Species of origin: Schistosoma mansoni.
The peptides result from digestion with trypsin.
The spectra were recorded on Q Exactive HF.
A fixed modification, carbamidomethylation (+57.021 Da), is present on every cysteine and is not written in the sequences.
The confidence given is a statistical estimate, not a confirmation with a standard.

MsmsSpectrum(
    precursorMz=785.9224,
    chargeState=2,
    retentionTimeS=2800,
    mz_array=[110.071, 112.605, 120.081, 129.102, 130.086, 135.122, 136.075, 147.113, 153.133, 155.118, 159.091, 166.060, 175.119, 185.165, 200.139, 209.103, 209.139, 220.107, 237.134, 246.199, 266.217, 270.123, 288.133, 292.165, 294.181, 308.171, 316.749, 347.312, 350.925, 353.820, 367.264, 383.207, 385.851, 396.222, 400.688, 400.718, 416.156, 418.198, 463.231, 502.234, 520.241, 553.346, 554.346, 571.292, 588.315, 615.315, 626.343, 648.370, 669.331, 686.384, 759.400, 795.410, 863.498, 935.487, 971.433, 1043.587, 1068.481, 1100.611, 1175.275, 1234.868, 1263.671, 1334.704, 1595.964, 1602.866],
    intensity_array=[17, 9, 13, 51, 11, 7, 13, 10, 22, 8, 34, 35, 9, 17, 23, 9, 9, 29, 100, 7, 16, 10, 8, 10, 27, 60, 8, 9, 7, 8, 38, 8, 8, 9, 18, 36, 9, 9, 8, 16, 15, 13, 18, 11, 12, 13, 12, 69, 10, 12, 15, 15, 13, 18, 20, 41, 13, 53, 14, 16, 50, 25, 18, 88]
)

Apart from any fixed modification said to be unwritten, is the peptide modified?
No, nothing to report.

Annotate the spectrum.
147.113  y1 +K
294.181  y2 +F
648.370  y6
1043.587  y10
1100.611  y11 +G
1263.671  y12 +Y
1334.704  y13 +A
237.134  b2 +VH
308.171  b3 +A
795.410  b8
129.102  y1-H2O
130.086  y1-NH3
759.400  y7-NH3
209.139  a2
396.222  PGLQ internal
110.071  imm. H
120.081  imm. F
136.075  imm. Y

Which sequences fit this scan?
VHAYGPGLQPTGVFK
P(correct): 0.99

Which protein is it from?
Filamin (A0A5K4E8T7), residues 1246 to 1260; it is shared, with other genes numbering 4.

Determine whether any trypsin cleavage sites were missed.
No.

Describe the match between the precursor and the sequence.
Calculated m/z 785.9225 implies an error of -0.1 ppm.

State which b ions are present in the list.
b2, b3 and b8.